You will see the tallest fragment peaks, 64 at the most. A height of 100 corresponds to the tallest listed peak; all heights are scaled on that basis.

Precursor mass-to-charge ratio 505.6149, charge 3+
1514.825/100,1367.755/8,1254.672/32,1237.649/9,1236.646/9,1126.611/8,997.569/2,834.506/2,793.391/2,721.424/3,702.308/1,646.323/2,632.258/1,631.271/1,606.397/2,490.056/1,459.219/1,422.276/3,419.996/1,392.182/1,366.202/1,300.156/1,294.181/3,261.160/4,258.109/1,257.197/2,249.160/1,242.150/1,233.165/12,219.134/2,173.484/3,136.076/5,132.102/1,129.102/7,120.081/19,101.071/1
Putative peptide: FLQEYLDAIKKF - 99%
PTMs: none
Formula: C74H111N15O19
Calculated mass: 1513.8181 Da
Mass error: +3.2 ppm
Observed mass: 1513.823 Da
Order not shown by the fragments: A8-I9, K11-F12
Peak annotations: 101.07: imm(Q), 120.08: imm(F), 136.08: imm(Y), 233.17: a2, 242.15: int(LQ), 257.20: int(KK), 258.11: int(QE), 261.16: b2, 294.18: y2, 300.16: int(LDA), 392.18: int(YLD), 422.28: y3, 606.40: y5, 721.42: y6, 834.51: y7, 997.57: y8, 1126.61: y9, 1237.65: y10-NH3, 1254.67: y10, 1367.76: y11, 1514.83: p

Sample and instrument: Species sampled: Homo sapiens. Recorded for this sample: run type: fraction series; strain: SK-N-MC expressing HLA-A*02:01; material: cells; health: Ewing sarcoma; treatment: untreated; extract: HLA class I peptides (bb7.2 immunoprecipitation); fraction: 9. The spectra come from peptides that were not subjected to protease digestion. Data acquired on Orbitrap Fusion.